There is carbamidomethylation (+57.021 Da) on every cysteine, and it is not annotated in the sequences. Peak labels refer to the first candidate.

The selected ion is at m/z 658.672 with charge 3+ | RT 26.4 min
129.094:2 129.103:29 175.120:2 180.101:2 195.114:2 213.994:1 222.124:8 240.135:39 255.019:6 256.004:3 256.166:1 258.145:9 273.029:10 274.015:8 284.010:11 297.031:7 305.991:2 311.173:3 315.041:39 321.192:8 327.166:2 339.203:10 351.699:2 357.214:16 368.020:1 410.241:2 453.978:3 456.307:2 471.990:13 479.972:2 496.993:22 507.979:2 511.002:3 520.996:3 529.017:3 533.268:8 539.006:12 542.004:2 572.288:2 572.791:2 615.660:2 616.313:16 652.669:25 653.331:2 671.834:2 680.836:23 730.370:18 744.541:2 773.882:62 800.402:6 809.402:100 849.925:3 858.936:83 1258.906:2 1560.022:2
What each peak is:
175.120: y1 +R
351.699: y6++
572.791: y10++
616.313: y11++ +S
680.836: y12++ +E
730.370: y13++ +V
773.882: y14++ +S
809.402: y15++ +A
858.936: y16++ +V
615.660: y17+++ +K
258.145: b2 +EK
357.214: b3 +V
572.288: b11++
671.834: y12-H2O++
800.402: y15-H2O++
849.925: y16-H2O++
240.135: b2-H2O
339.203: b3-H2O
410.241: b4-H2O
652.669: parent-H2O+++
Leading candidate: EKVASVESQGQEISGNRR (99%)
Modifications: none
Chemical formula: C79H136N28O31
Monoisotopic mass: 1972.9926 Da
Explained intensity: 65%
Bond coverage: 11 of 17
Source protein: Myomegalin (PDE4DIP, Q5VU43)
Species: Homo sapiens

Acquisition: The sample analysed here came from Homo sapiens. For digestion, trypsin was used. Fragmentation technique: HCD.